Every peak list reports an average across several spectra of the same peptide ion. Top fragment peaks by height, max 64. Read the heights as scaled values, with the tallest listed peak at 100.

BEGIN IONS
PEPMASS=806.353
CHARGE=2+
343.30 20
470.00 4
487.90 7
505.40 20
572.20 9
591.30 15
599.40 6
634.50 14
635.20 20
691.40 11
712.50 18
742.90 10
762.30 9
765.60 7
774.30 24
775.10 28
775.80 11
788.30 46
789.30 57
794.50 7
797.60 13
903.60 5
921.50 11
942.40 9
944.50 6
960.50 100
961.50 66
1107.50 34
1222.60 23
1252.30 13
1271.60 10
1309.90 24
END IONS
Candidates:
* TSNSDM(ox)PTANSM(ox)PVK (confidence 99%)
Mods: oxidation on M6 and oxidation on M12
From protein: Transcription factor atf1 (atf1, P52890)
Protein positions: 402-416
Taxon: Schizosaccharomyces pombe
Stretches of unproven order: T1-S2, P7-T8, N10-M12, P13-K15
Ion assignments: 343.30 y3 | 505.40 b5 | 635.20 b6-NH3 | 691.40 y6 | 712.50 y13++ | 762.30 y7 | 797.60 p-H2O++ | 903.60 b9-H2O | 921.50 b9 | 942.40 y9-H2O | 960.50 y9 | 961.50 y9 isotope | 1107.50 y10 | 1222.60 y11 | 1309.90 y12

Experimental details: Sample organism: Schizosaccharomyces pombe. Ions fragmented via CID. Fragment m/z values are accurate only to about 0.5.